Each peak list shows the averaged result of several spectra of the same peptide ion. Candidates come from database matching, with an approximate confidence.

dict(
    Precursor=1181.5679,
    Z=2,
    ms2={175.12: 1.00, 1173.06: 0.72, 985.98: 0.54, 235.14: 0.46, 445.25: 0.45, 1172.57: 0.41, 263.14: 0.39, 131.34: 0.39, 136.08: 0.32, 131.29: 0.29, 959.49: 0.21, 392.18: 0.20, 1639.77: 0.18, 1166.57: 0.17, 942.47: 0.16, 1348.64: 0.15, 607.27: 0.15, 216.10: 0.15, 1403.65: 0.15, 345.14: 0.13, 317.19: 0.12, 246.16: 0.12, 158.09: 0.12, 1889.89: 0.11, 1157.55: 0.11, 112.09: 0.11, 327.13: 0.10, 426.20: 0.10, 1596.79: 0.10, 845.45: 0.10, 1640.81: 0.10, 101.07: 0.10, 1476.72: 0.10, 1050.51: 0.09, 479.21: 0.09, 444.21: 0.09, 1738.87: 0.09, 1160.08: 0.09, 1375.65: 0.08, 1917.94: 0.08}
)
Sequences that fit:
#1 YVESQVYQGVVENLASEQAAR + a sodium ion in place of a proton (+21.982 Da) (site open) (90%)
Peak annotations:
101.07 Q immonium
112.09 R-NH3 immonium
136.08 Y immonium
158.09 y1-NH3
175.12 y1
216.10 int(SQ)
235.14 a2
246.16 y2
263.14 b2
317.19 y3
327.13 int(SEQ-H2O)
345.14 int(SEQ)
445.25 y4
845.45 y8
942.47 y9-NH3
959.49 y9
1050.51 y19++
1157.55 b10-H2O
1172.57 p-H2O++
1173.06 p-NH3++
1375.65 a12
1403.65 b12

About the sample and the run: Material from Escherichia coli was analysed. The method of fragmentation was HCD.